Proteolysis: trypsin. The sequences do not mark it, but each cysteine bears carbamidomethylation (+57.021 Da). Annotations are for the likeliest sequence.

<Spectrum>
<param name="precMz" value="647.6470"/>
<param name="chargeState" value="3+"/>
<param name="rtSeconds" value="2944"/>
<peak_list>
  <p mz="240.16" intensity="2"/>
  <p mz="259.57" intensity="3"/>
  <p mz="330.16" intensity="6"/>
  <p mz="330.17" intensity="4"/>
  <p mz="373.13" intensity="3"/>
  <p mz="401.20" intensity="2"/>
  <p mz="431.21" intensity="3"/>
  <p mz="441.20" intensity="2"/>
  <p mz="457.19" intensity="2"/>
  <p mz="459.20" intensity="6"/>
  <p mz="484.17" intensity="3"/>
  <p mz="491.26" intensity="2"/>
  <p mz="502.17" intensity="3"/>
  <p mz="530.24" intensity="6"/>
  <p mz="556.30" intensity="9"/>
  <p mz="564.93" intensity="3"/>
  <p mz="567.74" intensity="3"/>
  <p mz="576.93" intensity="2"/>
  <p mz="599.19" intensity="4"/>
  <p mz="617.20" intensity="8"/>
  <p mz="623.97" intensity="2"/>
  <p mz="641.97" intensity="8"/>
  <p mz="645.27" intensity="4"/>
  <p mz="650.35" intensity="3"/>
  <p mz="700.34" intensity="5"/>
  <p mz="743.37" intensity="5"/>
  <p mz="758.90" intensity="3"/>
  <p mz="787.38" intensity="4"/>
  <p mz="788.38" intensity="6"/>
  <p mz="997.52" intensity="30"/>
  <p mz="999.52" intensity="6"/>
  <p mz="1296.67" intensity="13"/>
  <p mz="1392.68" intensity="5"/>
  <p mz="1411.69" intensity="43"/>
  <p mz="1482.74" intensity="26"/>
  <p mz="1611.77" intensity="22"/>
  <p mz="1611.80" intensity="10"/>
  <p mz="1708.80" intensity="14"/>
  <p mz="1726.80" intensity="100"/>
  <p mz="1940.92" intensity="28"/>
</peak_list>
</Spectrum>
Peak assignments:
700.34 y6
787.38 y7
997.52 y9
1296.67 y12
1411.69 y13
1482.74 y14
1611.77 y15
1726.80 y16
330.17 b3
459.20 b4
530.24 b5
645.27 b6
1708.80 y16-H2O
441.20 b4-H2O
431.21 a4
641.97 precursor-NH3+++
373.13 internal EADG
Peptide: TLDEADGEIPLSHGIMSR [good]
Mods: none | Elemental formula: C81H133N23O30S | Monoisotopic mass: 1939.9309 Da | Precursor mass error: -6.1 ppm | Matched intensity: 70% | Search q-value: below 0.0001 | Residues whose order the peaks leave open: T1-L2, G7-I9, P10-L11, H13-R18